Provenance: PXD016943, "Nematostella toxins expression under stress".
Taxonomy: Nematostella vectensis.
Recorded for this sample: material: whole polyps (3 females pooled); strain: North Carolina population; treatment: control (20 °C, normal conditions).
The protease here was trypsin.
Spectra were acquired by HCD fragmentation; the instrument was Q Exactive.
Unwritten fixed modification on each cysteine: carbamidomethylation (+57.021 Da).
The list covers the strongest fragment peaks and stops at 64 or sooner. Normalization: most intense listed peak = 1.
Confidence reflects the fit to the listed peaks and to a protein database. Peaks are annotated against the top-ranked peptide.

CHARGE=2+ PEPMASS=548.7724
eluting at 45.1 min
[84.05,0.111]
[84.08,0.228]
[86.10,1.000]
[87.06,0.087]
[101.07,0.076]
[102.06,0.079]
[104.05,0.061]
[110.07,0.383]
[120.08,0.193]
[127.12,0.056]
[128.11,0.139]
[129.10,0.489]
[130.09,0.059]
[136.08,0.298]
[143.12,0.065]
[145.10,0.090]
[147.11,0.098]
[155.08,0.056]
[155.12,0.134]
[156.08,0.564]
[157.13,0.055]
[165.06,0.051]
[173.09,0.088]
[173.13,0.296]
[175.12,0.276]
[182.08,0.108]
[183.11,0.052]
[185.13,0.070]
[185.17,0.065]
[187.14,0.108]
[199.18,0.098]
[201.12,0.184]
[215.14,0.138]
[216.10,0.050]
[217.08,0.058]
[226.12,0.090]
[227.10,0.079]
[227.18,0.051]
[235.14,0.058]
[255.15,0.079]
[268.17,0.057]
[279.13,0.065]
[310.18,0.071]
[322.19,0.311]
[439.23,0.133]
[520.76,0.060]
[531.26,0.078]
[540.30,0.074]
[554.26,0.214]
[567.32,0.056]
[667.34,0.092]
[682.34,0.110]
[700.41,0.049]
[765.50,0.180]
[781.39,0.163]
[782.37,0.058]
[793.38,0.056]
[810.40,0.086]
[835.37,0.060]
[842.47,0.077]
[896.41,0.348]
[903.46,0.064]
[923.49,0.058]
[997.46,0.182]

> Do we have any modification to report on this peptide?
No, nothing to report.

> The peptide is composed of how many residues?
The peptide has 9 residues.

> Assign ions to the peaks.
y1+ at 175.12, y3+ at 439.23, y4+ at 554.26, y5+ at 667.34, y6+ at 781.39, y7+ at 896.41, y8+ at 997.46, b2+ at 201.12, b2-H2O+ at 183.11, a2+ at 173.13, imm. L/I at 86.10, imm. N at 87.06, imm. Y at 136.08

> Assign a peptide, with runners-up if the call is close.
VTDNLDTYR (99%)

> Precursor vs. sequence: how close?
Expected m/z 548.7671; deviation +9.7 ppm.

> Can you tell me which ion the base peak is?
Peak m/z 86.10 -> imm. L/I: the immonium ion of leucine or isoleucine.